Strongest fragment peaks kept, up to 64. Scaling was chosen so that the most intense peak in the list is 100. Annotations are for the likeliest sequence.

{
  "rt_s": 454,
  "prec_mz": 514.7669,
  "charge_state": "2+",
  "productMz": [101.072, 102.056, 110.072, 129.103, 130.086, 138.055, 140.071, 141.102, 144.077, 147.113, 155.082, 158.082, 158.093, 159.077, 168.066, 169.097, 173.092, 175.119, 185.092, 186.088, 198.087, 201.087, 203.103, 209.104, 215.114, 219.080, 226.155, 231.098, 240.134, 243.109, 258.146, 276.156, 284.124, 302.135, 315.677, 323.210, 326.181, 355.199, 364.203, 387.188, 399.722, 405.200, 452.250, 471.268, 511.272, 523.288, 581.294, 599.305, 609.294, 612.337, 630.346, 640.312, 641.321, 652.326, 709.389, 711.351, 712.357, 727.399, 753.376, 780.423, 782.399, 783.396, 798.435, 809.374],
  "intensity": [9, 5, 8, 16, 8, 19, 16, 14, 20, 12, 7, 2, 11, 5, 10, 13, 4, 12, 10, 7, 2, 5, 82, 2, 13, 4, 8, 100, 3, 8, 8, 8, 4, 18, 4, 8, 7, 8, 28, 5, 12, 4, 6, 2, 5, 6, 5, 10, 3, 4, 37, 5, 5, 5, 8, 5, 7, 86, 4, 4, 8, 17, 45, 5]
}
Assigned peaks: 147.113 [y1 +K], 276.156 [y2 +E], 405.200 [y3 +E], 630.346 [y5 +PK], 315.677 [y5^2+], 727.399 [y6 +P], 364.203 [y6^2+], 798.435 [y7 +A], 399.722 [y7^2+], 231.098 [b2 +TE], 302.135 [b3 +A], 753.376 [b7], 129.103 [y1-H2O], 130.086 [y1-NH3], 258.146 [y2-H2O], 387.188 [y3-H2O], 612.337 [y5-H2O], 709.389 [y6-H2O], 355.199 [y6-H2O^2+], 780.423 [y7-H2O], 284.124 [b3-H2O], 203.103 [a2], 141.102 [AP-CO internal], 169.097 [AP internal], 173.092 [EA-CO internal], 201.087 [EA internal], 226.155 [PK internal], 323.210 [PPK internal], 452.250 [PPKE internal], 581.294 [PPKEE internal], 102.056 [immonium E]
Proposed peptides:
  TEAPPKEEK (0.99)
Chemical formula: C44H73N11O17 | Monoisotopic mass: 1027.5186 Da | Share of listed intensity explained: 69% | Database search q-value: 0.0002 | From protein: Photosystem I reaction center subunit II, chloroplastic (D9Q98_007512, A0A9D4TLJ5) | Location: 39-47 | Protein's organism: Chlorella vulgaris | Order not shown by the fragments: T1-E2, P5-K6

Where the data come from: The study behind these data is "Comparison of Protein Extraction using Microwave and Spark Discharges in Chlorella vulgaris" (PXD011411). This sample is of Chlorella vulgaris origin. Protease used: trypsin. MS instrument: Q Exactive | fragmentation: HCD.